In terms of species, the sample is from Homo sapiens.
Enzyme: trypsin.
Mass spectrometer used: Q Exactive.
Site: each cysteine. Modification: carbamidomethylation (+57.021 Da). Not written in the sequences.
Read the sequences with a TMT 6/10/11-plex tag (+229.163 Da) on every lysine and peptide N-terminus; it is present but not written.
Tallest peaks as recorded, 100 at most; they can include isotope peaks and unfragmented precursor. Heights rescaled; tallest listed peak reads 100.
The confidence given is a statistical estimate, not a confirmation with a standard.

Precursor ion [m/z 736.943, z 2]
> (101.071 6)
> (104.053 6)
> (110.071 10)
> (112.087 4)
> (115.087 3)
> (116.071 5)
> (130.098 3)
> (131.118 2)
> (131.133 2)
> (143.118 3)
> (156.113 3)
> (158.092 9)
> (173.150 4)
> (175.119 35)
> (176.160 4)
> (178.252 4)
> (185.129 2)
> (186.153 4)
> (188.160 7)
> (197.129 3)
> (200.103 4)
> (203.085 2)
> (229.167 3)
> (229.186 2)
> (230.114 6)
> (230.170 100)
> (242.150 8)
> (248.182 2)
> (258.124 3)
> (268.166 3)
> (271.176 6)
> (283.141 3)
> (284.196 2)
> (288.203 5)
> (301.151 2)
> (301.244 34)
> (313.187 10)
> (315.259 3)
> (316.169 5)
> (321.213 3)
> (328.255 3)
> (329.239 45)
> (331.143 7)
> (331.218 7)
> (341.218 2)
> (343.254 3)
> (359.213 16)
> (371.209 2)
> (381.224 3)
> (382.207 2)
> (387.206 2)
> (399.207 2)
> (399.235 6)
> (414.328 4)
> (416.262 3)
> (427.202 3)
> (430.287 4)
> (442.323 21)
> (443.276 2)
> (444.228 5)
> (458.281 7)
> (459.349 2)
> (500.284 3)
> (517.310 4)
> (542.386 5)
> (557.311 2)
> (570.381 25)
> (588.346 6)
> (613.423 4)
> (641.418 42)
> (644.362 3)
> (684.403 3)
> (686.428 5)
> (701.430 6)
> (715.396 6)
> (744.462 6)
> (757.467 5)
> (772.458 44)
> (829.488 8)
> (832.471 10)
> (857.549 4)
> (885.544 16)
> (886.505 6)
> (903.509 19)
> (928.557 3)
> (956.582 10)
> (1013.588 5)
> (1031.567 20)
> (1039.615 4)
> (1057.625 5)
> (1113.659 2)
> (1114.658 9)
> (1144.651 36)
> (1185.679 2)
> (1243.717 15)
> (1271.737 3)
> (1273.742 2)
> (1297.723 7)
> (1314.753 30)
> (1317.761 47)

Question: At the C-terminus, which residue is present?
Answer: Arginine, i.e. R.

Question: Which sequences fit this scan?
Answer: VLQAMLATQLR, firm, 99%

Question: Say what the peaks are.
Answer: 175.119 -> y1+, 288.203 -> y2+, 416.262 -> y3+, 517.310 -> y4+, 588.346 -> y5+, 701.430 -> y6+, 832.471 -> y7+, 903.509 -> y8+, 1031.567 -> y9+, 1144.651 -> y10+, 329.239 -> b1+, 442.323 -> b2+, 570.381 -> b3+, 641.418 -> b4+, 772.458 -> b5+, 885.544 -> b6+, 956.582 -> b7+, 1057.625 -> b8+, 1185.679 -> b9+, 158.092 -> y1-NH3+, 271.176 -> y2-NH3+, 399.235 -> y3-NH3+, 500.284 -> y4-NH3+, 684.403 -> y6-NH3+, 1039.615 -> b8-H2O+, 301.244 -> a1+, 414.328 -> a2+, 542.386 -> a3+, 613.423 -> a4+, 744.462 -> a5+, 857.549 -> a6+, 185.129 -> int LA, 200.103 -> int QA, 203.085 -> int AM, 230.114 -> int TQ, 242.150 -> int LQ, 283.141 -> int ATQ-H2O, 301.151 -> int ATQ, 313.187 -> int LQA, 316.169 -> int AML, 331.143 -> int QAM, 387.206 -> int AMLA, 444.228 -> int LQAM, 101.071 -> Q immonium, 104.053 -> M immonium, 112.087 -> R-NH3 immonium, 230.170 -> intact tag, 131.133 -> tag reporter

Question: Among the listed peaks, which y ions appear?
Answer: y1, y2, y3, y4, y5, y6, y7, y8, y9 and y10.

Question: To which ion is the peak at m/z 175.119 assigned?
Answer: For m/z 175.119, the assignment is y1+: the last residue (R), charge 1+.

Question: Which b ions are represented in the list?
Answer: b1, b2, b3, b4, b5, b6, b7, b8 and b9.